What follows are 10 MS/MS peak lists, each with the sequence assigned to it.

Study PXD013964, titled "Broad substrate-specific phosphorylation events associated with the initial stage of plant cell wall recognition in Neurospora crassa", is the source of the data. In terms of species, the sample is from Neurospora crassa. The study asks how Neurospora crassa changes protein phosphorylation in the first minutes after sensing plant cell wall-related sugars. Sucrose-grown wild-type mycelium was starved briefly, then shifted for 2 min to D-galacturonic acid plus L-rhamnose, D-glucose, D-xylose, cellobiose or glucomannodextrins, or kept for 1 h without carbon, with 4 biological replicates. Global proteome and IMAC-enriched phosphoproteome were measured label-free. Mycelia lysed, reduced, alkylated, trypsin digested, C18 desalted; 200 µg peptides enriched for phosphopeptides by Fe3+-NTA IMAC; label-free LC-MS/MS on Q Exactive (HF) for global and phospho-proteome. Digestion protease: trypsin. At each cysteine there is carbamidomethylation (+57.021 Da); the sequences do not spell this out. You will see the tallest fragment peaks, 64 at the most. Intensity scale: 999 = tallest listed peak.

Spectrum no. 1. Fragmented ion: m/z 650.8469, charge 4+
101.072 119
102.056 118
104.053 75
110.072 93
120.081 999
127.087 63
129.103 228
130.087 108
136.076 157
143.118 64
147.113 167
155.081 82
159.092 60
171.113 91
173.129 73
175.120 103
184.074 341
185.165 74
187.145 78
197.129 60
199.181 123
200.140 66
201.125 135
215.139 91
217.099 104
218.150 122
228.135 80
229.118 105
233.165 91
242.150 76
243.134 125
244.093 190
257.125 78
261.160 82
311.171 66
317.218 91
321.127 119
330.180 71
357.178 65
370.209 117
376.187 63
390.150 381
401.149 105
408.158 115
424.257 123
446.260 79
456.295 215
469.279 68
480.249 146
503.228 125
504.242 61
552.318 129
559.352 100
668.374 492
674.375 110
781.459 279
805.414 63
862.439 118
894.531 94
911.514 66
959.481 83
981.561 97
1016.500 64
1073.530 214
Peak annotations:
147.113 y1
218.150 y2
317.218 y3
446.260 y4
559.352 y5
674.375 y6
805.414 y7
862.439 y8
959.481 y9
480.249 y9 2+
1016.500 y10
1073.530 y11
171.113 b2
242.150 b3
370.209 b4
469.279 b5
911.514 b9
129.103 y1-H2O
130.087 y1-NH3
200.140 y2-H2O
201.125 y2-NH3
552.318 b6-H2O
143.118 a2
228.135 int IGG
257.125 int GAQ
357.178 int LDQ
376.187 int FLD
401.149 int PGMD
504.242 int FLDQ
101.072 immonium Q
102.056 immonium E
104.053 immonium M
120.081 immonium F
Sequences that fit:
1. LGAQVTVIEFLDQIGGPGMDLEVAK 99%
Formula: C116H190N28O37S
Monoisotopic mass: 2599.3567 Da
Organism: Neurospora crassa

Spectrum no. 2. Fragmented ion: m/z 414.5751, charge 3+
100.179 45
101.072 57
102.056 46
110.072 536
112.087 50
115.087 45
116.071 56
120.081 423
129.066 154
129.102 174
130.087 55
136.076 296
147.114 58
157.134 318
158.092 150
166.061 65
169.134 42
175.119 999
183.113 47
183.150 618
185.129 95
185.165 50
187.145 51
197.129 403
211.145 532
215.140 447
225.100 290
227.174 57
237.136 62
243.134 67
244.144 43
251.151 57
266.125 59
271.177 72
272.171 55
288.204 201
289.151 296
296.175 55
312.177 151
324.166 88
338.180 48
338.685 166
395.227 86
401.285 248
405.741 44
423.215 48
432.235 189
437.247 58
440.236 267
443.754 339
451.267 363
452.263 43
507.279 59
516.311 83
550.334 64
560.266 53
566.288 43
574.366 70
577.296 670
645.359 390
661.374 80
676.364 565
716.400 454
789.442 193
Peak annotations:
175.119 y1
312.177 y2
440.236 y3
577.296 y4
289.151 y4 2+
676.364 y5
338.685 y5 2+
789.442 y6
395.227 y6 2+
443.754 y7 2+
243.134 b2
158.092 y1-NH3
560.266 y4-NH3
102.056 a1
215.140 a2
183.150 int LP-CO
211.145 int LP
227.174 int IL
237.136 int VH
266.125 int HQ
101.072 immonium Q
110.072 immonium H
112.087 immonium R-NH3
Sequences that fit:
1. EILPLVHQHR 99%
Formula: C56H92N18O14
Monoisotopic mass: 1240.7040 Da
Organism: Neurospora crassa

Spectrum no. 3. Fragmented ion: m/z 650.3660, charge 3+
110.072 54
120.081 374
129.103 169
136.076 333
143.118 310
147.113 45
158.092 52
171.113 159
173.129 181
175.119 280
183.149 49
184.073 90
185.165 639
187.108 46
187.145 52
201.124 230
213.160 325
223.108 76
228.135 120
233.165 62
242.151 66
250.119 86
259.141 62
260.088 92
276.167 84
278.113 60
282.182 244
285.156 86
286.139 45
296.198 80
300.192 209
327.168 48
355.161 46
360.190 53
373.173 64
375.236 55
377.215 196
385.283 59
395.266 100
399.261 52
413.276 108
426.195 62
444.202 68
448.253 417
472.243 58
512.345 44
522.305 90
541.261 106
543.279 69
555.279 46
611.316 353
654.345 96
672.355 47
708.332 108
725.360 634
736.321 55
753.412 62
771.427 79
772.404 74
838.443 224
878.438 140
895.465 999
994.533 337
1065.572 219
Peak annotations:
175.119 y1
276.167 y2
377.215 y3
448.253 y4
611.316 y5
725.360 y6
838.443 y7
895.465 y8
994.533 y9
1065.572 y10
213.160 b2
300.192 b3
413.276 b4
512.345 b5
771.427 b8
158.092 y1-NH3
259.141 y2-NH3
360.190 y3-NH3
708.332 y6-NH3
878.438 y8-NH3
282.182 b3-H2O
395.266 b4-H2O
753.412 b8-H2O
185.165 a2
385.283 a4
143.118 int GL-CO
171.113 int GL
173.129 int LS-CO
187.108 int VS
201.124 int LS
228.135 int LN
242.151 int GLA
250.119 int NY-CO
260.088 int SDG
278.113 int NY
285.156 int GLN
286.139 int DGL
373.173 int SDGL
136.076 immonium Y
Sequences that fit:
1. VLSLVSDGLAVGLNYATTR 90%
Formula: C86H145N23O28
Monoisotopic mass: 1948.0629 Da
Organism: Neurospora crassa

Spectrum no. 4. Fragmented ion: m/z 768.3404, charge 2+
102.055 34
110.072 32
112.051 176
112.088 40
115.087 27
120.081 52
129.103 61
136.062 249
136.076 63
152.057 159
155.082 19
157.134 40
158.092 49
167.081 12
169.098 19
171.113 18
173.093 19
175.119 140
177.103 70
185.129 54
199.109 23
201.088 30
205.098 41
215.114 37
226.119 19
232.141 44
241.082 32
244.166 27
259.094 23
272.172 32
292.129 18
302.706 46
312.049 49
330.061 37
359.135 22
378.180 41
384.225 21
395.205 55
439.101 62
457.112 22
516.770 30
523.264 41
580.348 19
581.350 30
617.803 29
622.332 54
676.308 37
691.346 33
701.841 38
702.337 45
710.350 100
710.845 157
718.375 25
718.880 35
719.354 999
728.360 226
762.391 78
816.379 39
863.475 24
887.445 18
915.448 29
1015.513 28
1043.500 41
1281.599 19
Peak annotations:
175.119 y1
232.141 y2
395.205 y3
523.264 y4
622.332 y5
205.098 b2
292.129 b3
158.092 y1-NH3
215.114 y2-NH3
378.180 y3-NH3
762.391 y7-H3PO4
516.770 y9-H3PO4 2+
816.379 b8-H3PO4
915.448 b9-H3PO4
1043.500 b10-H3PO4
177.103 a2
719.354 precursor-H3PO4 2+
112.088 immonium R-NH3
120.081 immonium F
136.076 immonium Y
Sequences that fit:
1. GFSNNRAS[+79.9663]VQYGR 99%
Formula: C61H95N22O23P
Monoisotopic mass: 1534.6678 Da
Organism: Neurospora crassa

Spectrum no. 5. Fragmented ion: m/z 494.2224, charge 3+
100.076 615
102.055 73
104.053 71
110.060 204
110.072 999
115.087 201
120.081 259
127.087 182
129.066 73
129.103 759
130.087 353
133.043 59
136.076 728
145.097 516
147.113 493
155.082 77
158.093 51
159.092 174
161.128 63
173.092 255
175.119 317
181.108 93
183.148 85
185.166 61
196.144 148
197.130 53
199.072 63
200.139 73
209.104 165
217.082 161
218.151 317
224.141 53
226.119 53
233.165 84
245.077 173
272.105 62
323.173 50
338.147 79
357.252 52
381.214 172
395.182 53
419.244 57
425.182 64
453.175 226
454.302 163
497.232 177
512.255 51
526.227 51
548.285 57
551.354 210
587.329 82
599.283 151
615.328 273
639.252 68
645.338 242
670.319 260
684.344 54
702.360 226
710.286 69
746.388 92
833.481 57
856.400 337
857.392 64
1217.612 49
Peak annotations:
147.113 y1
218.151 y2
381.214 y3
512.255 y4
599.283 y5
670.319 y6
856.400 y7
497.232 y8 2+
173.092 b2
129.103 y1-H2O
130.087 y1-NH3
200.139 y2-H2O
155.082 b2-H2O
145.097 a2
181.108 int AH-CO
199.072 int TD-H2O
209.104 int AH
217.082 int TD
245.077 int DE
338.147 int EAH
395.182 int AHW
453.175 int DEAH
102.055 immonium E
104.053 immonium M
110.072 immonium H
136.076 immonium Y
159.092 immonium W
Sequences that fit:
1. ATDEAHWASMYAK 99%
Formula: C65H93N17O21S
Monoisotopic mass: 1479.6453 Da
Organism: Neurospora crassa

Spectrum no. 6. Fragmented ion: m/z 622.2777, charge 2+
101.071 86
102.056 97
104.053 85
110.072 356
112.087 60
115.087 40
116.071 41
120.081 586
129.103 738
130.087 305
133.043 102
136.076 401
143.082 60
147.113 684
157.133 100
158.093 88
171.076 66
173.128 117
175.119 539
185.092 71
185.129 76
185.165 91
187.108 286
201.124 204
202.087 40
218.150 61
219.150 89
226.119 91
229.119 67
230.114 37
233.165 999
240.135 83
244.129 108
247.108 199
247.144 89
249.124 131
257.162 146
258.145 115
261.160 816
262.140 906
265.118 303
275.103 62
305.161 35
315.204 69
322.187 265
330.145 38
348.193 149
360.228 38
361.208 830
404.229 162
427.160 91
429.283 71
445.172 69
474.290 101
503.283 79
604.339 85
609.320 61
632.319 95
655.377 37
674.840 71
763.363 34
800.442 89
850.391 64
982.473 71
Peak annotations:
147.113 y1
503.283 y4
632.319 y5
763.363 y6
850.391 y7
129.103 y1-H2O
130.087 y1-NH3
257.162 y2-H2O
258.145 y2-NH3
275.103 b2-H2O
102.056 a1
265.118 a2
101.071 immonium Q
104.053 immonium M
136.076 immonium Y
Sequences that fit:
1. EYTSMEDLQK 99%
Formula: C52H82N12O21S
Monoisotopic mass: 1242.5438 Da
Organism: Neurospora crassa

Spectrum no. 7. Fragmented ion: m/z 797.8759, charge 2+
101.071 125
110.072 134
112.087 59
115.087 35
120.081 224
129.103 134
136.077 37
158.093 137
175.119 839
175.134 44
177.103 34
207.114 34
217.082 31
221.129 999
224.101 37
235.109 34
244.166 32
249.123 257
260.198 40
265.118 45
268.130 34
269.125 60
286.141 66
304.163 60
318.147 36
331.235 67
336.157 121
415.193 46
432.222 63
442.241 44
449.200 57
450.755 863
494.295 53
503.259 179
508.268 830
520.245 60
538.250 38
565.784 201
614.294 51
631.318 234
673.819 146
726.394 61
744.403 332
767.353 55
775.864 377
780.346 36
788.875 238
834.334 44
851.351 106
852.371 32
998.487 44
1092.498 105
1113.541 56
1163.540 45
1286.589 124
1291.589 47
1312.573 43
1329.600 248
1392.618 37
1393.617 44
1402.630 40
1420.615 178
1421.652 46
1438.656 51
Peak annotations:
175.119 y1
304.163 y2
432.222 y3
503.259 y4
631.318 y5
744.403 y6
450.755 y7 2+
508.268 y8 2+
565.784 y9 2+
673.819 y11 2+
249.123 b2
336.157 b3
851.351 b7
1092.498 b9
1163.540 b10
1291.589 b11
158.093 y1-NH3
415.193 y3-NH3
614.294 y5-NH3
726.394 y6-H2O
442.241 y7-NH3 2+
1113.541 y9-NH3
1329.600 y11-NH3
318.147 b3-H2O
834.334 b7-NH3
1402.630 b12-H2O
221.129 a2
788.875 precursor-H2O 2+
207.114 int FS-CO
217.082 int SE
235.109 int FS
101.071 immonium Q
112.087 immonium R-NH3
120.081 immonium F
Sequences that fit:
1. TFSEDDRIQAQER 99%
Formula: C65H103N21O26
Monoisotopic mass: 1593.7383 Da
Organism: Neurospora crassa

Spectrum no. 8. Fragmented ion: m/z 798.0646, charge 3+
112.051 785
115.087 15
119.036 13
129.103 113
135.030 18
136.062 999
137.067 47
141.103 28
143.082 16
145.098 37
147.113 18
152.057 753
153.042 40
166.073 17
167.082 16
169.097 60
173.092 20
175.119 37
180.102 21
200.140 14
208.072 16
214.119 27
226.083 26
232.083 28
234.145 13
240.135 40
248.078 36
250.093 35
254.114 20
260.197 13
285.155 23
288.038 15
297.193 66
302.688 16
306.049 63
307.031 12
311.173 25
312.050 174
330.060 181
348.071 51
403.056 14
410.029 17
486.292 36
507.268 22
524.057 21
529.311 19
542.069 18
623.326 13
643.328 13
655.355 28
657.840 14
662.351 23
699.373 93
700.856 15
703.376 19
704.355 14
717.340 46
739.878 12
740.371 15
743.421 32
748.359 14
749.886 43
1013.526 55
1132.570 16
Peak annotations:
147.113 y1
234.145 y2
717.340 y6
1013.526 y9
507.268 y9 2+
662.351 y13 2+
173.092 b2
129.103 y1-H2O
145.098 a2
Sequences that fit:
1. TAPAKPS[+79.9663]PAPAPAAAPAKPQEESK 85%
2. other 15%
Formula: C102H167N28O36P
Monoisotopic mass: 2391.1835 Da
Organism: Neurospora crassa

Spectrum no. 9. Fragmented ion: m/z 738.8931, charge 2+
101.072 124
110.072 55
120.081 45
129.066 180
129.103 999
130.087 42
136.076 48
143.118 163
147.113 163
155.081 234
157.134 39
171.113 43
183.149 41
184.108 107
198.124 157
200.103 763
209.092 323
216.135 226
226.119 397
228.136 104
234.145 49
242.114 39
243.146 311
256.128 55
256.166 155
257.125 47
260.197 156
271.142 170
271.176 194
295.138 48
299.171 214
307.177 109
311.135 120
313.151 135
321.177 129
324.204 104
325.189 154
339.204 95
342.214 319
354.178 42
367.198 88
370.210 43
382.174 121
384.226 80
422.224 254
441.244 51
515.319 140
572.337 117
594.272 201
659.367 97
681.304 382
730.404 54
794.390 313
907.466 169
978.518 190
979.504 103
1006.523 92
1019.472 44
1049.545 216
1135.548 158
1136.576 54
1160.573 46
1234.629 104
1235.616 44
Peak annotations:
260.197 y2
515.319 y5
572.337 y6
659.367 y7
730.404 y8
1006.523 y10
1135.548 y11
1234.629 y12
243.146 b2
342.214 b3
226.119 b2-NH3
324.204 b3-H2O
325.189 b3-NH3
242.114 int SGP
256.128 int PAS
313.151 int ASGP
384.226 int PASK
120.081 immonium F
Sequences that fit:
1. NKVEFEASGPASKL 90%
Formula: C65H105N17O22
Monoisotopic mass: 1475.7620 Da
Organism: Neurospora crassa

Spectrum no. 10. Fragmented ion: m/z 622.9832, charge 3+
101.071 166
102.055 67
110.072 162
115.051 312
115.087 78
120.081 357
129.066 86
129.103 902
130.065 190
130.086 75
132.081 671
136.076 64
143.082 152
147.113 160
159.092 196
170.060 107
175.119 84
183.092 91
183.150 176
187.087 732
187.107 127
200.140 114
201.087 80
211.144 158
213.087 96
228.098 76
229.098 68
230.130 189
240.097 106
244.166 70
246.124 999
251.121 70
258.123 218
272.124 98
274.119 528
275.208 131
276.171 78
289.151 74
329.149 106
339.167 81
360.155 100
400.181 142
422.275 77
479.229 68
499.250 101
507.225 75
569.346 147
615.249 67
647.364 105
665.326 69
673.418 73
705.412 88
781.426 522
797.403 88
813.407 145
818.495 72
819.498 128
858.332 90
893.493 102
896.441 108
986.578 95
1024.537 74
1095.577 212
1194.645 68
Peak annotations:
147.113 y1
275.208 y2
422.275 y3
569.346 y4
781.426 y6
896.441 y7
1024.537 y8
1095.577 y9
1194.645 y10
797.403 y14 2+
274.119 b2
129.103 y1-H2O
130.086 y1-NH3
246.124 a2
272.124 int AAE
360.155 int PDF
400.181 int AAEQ
507.225 int PDFF
101.071 immonium Q
102.055 immonium E
120.081 immonium F
159.092 immonium W
Sequences that fit:
1. SWAAEQVAKDPDFFKK 99%
Formula: C87H127N21O25
Monoisotopic mass: 1865.9312 Da
Organism: Neurospora crassa